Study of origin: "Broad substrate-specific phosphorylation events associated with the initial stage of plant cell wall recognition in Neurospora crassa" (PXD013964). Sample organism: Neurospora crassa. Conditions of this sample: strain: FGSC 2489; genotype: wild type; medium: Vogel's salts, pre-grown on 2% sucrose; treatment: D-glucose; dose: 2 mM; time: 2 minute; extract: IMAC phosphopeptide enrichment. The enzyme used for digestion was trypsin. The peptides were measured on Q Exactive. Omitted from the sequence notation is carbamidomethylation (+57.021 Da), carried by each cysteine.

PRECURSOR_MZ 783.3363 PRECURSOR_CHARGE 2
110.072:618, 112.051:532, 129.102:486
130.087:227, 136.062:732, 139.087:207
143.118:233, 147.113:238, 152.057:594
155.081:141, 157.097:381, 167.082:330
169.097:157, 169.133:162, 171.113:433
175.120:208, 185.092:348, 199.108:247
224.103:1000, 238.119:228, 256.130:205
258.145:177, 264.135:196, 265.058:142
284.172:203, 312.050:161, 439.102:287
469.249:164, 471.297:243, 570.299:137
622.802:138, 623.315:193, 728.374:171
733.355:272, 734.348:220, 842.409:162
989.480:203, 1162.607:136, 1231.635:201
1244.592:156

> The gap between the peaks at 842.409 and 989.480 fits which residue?
The gap amounts to 147.071; the matching residue is phenylalanine (F) at residue mass 147.068.

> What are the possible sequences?
1. S[Phospho]PGPSAFNSATGQHK - 0.90

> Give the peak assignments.
147.113 y1 +K, 284.172 y2 +H, 469.249 y4 +GQ, 570.299 y5 +T, 728.374 y7 +SA, 842.409 y8 +N, 989.480 y9 +F, 1244.592 y12 +PSA, 622.802 y12^2, 265.058 b2 +S[Phospho]P, 129.102 y1-H2O, 130.087 y1-NH3, 167.082 b2-H3PO4, 224.103 b3-H3PO4, 734.348 parent-H3PO4^2, 238.119 PSA-H2O internal, 256.130 PSA internal, 110.072 imm H

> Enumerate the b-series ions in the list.
b2.

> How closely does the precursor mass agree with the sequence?
Theory gives m/z 783.3408; the error is then -5.8 ppm.

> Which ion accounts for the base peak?
The signal at m/z 224.103 corresponds to b3-H3PO4, namely the first 3 residues (SPG), charge 1+ after loss of phosphoric acid.